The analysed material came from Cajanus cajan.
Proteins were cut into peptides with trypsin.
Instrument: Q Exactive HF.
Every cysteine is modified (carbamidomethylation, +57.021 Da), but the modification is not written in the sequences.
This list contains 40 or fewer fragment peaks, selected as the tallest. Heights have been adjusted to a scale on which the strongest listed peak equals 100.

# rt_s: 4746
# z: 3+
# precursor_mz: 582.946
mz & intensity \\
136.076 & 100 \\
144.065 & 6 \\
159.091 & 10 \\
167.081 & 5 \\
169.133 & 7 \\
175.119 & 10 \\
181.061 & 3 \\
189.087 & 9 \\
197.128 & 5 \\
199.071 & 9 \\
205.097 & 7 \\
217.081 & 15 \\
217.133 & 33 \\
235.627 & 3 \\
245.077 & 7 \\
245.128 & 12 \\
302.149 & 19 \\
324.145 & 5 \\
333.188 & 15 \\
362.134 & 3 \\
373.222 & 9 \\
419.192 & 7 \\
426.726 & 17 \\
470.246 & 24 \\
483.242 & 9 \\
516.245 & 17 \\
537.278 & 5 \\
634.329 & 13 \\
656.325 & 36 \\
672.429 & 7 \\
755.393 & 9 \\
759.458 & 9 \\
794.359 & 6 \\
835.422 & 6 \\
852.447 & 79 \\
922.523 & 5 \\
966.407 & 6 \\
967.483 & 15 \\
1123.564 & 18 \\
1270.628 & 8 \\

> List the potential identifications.
DTYPFGVDPVWHGTR
Conf.: almost certain

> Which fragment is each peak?
mz,ion
136.076,Y immonium
159.091,W immonium
169.133,internal PV-CO
175.119,y1
189.087,a2
197.128,internal PV
199.071,b2-H2O
205.097,internal FG
217.081,b2
217.133,internal PF-CO
235.627,y4++
245.128,internal PF
302.149,internal PFG
324.145,internal WH
333.188,y3
362.134,b3-H2O
419.192,internal FGVD
426.726,y7++
470.246,y4
516.245,internal PFGVD
656.325,y5
755.393,y6
835.422,y7-NH3
852.447,y7
1123.564,y10
1270.628,y11